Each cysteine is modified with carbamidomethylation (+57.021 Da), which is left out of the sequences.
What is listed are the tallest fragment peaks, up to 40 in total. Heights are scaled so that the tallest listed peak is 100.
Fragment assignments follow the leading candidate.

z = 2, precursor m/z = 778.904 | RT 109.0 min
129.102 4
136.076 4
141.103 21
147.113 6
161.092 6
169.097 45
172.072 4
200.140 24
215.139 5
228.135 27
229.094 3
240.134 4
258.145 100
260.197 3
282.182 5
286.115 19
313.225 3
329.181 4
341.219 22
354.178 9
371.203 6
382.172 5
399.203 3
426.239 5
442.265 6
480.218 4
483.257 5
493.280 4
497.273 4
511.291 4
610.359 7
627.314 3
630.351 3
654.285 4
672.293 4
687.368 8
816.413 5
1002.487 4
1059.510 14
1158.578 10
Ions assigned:
y2 +AA 161.092
y3 +P 258.145
y4 +A 329.181
y5 +P 426.239
y6 +G 483.257
y8 +GS 627.314
b2 +NL 228.135
b3 +I 341.219
b4 +T 442.265
y3-H2O 240.134
b5-H2O 511.291
b6-H2O 610.359
a2 200.140
a3 313.225
int(PA-CO) 141.103
int(PA) 169.097
int(IT) 215.139
ID: NLITSVSSGAGSGPAPAA
Match confidence: 99%
Elemental formula: C65H109N19O25
Calculated monoisotopic mass: 1555.7842 Da
Taxon: Caenorhabditis elegans
Peptide ends: one end was not made by the enzyme
Order not shown by the fragments: N1-L2, S5-A10, G11-S12

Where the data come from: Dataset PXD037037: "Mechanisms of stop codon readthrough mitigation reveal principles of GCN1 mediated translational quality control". Organisms in this study: Caenorhabditis elegans and Homo sapiens. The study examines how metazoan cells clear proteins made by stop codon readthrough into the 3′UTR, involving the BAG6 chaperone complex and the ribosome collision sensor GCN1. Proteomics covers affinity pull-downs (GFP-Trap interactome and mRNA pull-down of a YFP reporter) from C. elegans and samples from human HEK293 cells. The proteins were cleaved with trypsin. Measured on Q Exactive HF (HCD).